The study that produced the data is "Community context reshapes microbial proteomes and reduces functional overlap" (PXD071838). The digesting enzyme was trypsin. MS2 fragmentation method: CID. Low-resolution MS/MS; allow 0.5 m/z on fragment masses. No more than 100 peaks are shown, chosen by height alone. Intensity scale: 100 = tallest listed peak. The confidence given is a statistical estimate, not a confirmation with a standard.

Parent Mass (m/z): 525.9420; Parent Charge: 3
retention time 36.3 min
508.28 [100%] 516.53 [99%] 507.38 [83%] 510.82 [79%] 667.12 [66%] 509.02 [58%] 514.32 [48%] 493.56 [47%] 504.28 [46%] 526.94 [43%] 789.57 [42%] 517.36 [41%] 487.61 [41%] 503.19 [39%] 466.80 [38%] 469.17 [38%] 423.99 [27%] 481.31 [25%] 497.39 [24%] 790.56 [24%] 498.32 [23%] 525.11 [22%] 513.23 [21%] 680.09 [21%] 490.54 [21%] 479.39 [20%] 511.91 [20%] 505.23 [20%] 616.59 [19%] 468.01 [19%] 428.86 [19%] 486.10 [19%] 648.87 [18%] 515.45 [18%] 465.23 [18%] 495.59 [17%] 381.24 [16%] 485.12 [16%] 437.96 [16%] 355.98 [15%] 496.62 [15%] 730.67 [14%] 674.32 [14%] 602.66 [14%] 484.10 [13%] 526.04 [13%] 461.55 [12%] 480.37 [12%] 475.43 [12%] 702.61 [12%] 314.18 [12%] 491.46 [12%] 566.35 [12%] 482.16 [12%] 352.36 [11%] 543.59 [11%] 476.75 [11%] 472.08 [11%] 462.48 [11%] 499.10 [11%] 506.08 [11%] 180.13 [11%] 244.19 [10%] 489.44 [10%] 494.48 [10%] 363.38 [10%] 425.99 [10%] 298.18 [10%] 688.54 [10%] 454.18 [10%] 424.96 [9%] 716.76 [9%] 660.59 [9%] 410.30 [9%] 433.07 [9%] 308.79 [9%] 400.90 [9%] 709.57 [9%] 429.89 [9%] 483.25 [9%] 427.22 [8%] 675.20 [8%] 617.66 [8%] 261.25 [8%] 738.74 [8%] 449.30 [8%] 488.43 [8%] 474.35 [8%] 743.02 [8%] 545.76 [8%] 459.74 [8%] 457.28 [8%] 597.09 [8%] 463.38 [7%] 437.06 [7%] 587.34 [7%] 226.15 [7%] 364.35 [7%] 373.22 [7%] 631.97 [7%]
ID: DKELTDEEIDKIK (99%)
Molecular formula: C67H114N16O27
Monoisotopic mass: 1574.8039 Da
Mass error: +0.2 ppm
Share of listed intensity explained: 11%
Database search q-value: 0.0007
Organism: Butyrivibrio fibrisolvens
Precursor neutral mass: 1574.804 Da
Residues whose order the peaks leave open: E3-L4, D10-K13
Fragment annotation:
- 503.19: y4
- 616.59: y5
- 437.96: y7++
- 545.76: y9++
- 667.12: y11++
- 487.61: y12+++
- 244.19: b2
- 587.34: b5
- 226.15: b2-H2O
- 617.66: y5 iso1